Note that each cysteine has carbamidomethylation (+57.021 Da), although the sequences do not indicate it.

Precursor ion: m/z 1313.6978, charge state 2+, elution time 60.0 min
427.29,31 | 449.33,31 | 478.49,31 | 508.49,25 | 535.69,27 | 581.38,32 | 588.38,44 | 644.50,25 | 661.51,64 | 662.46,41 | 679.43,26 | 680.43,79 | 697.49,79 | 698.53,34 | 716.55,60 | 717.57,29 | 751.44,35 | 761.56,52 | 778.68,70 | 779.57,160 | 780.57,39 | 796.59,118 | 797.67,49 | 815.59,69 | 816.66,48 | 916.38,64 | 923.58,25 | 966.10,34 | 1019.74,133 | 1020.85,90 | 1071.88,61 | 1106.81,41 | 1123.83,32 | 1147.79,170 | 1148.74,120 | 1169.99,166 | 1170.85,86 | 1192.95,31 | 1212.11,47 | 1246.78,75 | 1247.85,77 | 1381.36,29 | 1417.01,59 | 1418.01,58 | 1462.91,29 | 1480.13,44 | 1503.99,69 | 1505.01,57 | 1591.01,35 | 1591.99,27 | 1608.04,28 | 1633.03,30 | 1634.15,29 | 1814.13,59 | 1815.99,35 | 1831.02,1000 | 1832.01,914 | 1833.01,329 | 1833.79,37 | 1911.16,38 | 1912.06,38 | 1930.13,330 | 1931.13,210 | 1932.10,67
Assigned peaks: 588.38 (y5); 716.55 (y6 +Q); 815.59 (y7 +V); 1019.74 (y9 +GF); 1147.79 (y10 +Q); 1246.78 (y11 +V); 1417.01 (y13 +GL); 1503.99 (y14 +S); 1633.03 (y15 +E); 1831.02 (y17 +PT); 1930.13 (y18 +V); 1071.88 (y20++ +LV); 1169.99 (y22++ +PV); 697.49 (b7); 796.59 (b8 +V); 1123.83 (b11 +PTE); 1608.04 (b16); 1911.16 (b19 +GFV); 1814.13 (y17-NH3); 1247.85 (y24-H2O++); 581.38 (b6-NH3); 679.43 (b7-H2O); 778.68 (b8-H2O); 779.57 (b8-NH3); 1106.81 (b11-NH3); 1462.91 (b15-NH3); 1591.01 (b16-NH3); 717.57 (y6 M+1); 780.57 (b8-NH3 M+1); 797.67 (b8 M+1); 1020.85 (y9 M+1); 1148.74 (y10 M+1); 1418.01 (y13 M+1); 1505.01 (y14 M+1); 1591.99 (b16-NH3 M+1); 1634.15 (y15 M+1); 1832.01 (y17 M+1); 1931.13 (y18 M+1)
Shortlist:
- NSSPVLVVPTESGLVQGFVQNDLAR, 99%
Precursor mass error: +1.8 ppm
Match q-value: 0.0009
Protein: Carboxylic ester hydrolase (ACA1_183640, L8H9L6)
Precursor neutral mass: 2625.381 Da
Stretches of unproven order: N1-S3, P4-V5, L6-V7, P9-T10, G13-L14, G17-F18, N21-R25

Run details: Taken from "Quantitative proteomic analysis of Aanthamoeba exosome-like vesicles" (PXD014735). Species sampled: Acanthamoeba castellanii. Recorded for this sample: strain: ATCC 30010; material: extracellular vesicles from culture supernatant; medium: PYG medium (proteose peptone yeast extract glucose); extract: exosome-like vesicle protein, trypsin digest, desalted. enzyme=trypsin. MS2 spectra: CID, acquired on LTQ Orbitrap. The fragment scans are low resolution (about ±0.5 m/z).